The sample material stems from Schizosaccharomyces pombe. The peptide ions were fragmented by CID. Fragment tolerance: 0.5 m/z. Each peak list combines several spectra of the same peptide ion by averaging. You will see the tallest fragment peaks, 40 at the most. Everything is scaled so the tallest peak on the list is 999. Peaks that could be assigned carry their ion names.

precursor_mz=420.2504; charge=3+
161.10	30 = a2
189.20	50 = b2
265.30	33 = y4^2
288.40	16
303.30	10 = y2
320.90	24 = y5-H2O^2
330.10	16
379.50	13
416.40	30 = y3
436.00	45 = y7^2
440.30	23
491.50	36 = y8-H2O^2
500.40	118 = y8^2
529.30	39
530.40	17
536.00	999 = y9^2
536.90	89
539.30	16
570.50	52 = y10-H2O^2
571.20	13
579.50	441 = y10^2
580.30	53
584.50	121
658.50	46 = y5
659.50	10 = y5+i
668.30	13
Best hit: TSAELVEIIRK, 0.99
PTMs: none | Calculated mass: 1257.7293 Da | Cleavages seen: 8 of 10 | Order not fixed by the main ion series: L5-V6, R10-K11